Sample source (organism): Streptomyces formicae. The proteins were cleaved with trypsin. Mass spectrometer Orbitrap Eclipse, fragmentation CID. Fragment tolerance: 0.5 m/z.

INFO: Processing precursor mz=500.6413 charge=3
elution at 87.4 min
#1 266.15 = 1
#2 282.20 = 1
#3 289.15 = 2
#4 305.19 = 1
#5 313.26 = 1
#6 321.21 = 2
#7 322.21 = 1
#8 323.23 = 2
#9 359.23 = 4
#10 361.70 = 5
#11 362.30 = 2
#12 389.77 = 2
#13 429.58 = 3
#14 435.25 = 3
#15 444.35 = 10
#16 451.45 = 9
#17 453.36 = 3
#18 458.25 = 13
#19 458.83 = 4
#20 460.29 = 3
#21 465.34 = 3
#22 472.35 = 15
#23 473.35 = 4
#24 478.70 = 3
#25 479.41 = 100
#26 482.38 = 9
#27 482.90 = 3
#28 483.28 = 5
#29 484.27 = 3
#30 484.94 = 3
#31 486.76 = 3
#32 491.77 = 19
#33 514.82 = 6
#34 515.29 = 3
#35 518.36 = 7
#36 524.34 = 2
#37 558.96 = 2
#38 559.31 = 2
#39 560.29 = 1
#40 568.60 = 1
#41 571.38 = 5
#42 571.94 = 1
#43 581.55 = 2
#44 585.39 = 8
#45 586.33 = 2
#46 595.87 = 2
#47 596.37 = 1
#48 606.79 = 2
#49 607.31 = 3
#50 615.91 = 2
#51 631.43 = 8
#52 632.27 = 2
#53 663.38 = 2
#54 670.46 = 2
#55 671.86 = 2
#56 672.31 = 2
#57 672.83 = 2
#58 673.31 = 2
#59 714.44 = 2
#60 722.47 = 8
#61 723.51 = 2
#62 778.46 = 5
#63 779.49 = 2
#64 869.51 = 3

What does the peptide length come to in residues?
Its length is 11 residues.

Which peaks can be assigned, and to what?
  359.23 y(3)+
  472.35 y(4)+
  585.39 y(5)+
  722.47 y(6)+
  869.51 y(7)+
  435.25 y(7)++
  491.77 y(8)++
  518.36 b(3)+
  631.43 b(4)+
  778.46 b(5)+
  458.25 b(6)++
  514.82 b(7)++
  571.38 b(8)++
  473.35 y(4)+ M+1
  586.33 y(5)+ M+1
  632.27 b(4)+ M+1
  723.51 y(6)+ M+1
  779.49 b(5)+ M+1

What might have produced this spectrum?
#1 [+304.2071]-GGVIM[+15.9949]HLLALR [very high]